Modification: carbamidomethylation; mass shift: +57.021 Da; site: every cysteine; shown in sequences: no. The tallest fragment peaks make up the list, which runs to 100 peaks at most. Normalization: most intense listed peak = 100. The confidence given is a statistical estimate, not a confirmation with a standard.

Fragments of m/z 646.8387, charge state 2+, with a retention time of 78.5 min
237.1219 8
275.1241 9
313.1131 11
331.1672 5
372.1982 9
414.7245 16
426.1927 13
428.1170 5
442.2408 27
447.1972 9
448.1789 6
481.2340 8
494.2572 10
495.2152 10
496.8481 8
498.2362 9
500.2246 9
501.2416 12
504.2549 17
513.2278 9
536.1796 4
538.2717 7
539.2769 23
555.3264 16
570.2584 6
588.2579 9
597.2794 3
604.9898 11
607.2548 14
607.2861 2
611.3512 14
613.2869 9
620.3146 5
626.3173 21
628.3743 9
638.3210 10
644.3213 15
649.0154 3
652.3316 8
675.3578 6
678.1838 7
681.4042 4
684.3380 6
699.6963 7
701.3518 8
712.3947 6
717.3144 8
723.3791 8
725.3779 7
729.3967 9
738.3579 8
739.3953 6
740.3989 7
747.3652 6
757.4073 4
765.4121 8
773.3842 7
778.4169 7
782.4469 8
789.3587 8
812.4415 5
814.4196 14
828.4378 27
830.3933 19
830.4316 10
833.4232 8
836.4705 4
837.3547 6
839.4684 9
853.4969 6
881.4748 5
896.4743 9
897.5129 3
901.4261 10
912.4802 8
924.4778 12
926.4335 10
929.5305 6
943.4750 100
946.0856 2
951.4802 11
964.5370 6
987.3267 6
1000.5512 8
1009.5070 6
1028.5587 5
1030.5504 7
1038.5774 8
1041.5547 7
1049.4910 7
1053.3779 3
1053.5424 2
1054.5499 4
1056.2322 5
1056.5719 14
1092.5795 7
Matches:
1. ILESNSLADIAF | highly likely, 90%
Mods: none
Formula: C58H93N13O20
Calculated mass: 1291.6660 Da
Precursor error: -2.4 ppm
Bonds covered: 5 of 11
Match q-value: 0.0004
Protein: Transcriptional regulator (BKM63_08480, A0A1J7BW51)
Location: 125-136
Neutral mass: 1291.663 Da
Ion assignments: y2 at 237.1219, b5-H2O at 539.2769, b6-H2O at 626.3173, precursor-NH3++ at 638.3210, b6 at 644.3213, b7-H2O at 739.3953, b7 at 757.4073, b8 at 828.4378, b9-NH3 at 926.4335, b9 at 943.4750, a10 at 1028.5587, y10-NH3 at 1049.4910, b10 at 1056.5719

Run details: The origin of the sample is Flavobacterium johnsoniae. For digestion, trypsin was used. These spectra were measured on timsTOF Pro.